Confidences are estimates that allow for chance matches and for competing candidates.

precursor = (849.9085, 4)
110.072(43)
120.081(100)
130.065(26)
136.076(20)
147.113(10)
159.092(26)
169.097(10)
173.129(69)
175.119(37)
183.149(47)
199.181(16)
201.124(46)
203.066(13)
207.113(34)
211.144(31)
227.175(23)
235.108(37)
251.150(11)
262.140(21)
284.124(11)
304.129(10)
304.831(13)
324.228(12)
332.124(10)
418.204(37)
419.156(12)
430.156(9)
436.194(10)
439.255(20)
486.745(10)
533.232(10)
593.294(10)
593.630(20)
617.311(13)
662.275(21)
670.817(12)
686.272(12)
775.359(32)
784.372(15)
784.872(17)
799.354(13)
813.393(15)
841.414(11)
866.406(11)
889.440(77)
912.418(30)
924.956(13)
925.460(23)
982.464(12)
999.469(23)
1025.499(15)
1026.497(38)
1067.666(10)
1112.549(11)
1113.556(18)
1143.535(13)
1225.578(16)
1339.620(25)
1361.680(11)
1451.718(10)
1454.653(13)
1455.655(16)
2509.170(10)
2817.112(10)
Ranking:
1. SLISM[Oxidation]HGAWLSFSDAPLLDNAELHIEDNER (prob. 0.99)
Modified residues: oxidation on M5; Precursor error: -1.3 ppm; Share of listed intensity explained: 76%; Cleavages seen: 18 of 29; Measured neutral mass: 3395.605 Da; Stretches of unproven order: S1-L2, I3-A8, S11-S13, P16-L17, A21-E22, N28-E29
Assignments: 120.081 immonium F; 889.440 y(15)^2; 173.129 a(2); 183.149 internal PL-28; 201.124 b(2); 110.072 immonium H; 175.119 y(1); 235.108 internal SF; 418.204 y(3); 207.113 internal SF-28; 775.359 y(6); 211.144 internal PL; 912.418 y(7); 159.092 immonium W; 1339.620 y(11); 999.469 b(9); 227.175 internal LI; 925.460 y(16)^2 13C; 662.275 y(5); 439.255 internal PLLD; 593.630 y(15)^3 13C; 784.872 y(13)^2 13C; 1455.655 y(12) 13C; 1225.578 y(10); 199.181 internal LI-28; 784.372 y(13)^2; 1025.499 y(8); 813.393 b(8); 924.956 y(16)^2; 203.066 internal SD; 1454.653 y(12); 982.464 y(17)^2; 324.228 internal PLL; 284.124 internal DAP; 251.150 internal LH; 1112.549 b(10); 593.294 y(15)^3; 533.232 y(4); 169.097 internal AP; 430.156 internal DNAE

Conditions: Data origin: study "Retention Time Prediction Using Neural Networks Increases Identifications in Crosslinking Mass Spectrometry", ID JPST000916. The specimen is from Escherichia coli. Conditions of this sample: strain: K-12 BW25113; material: cell lysate (soluble high molecular weight proteome); treatment: crosslinked with disuccinimidyl suberate; extract: SEC fractions pooled, SCX and hSAX fractionation; fraction: SCX 18, hSAX 10. Peptides were generated by digestion with trypsin. The experiment used Q Exactive as its mass spectrometer.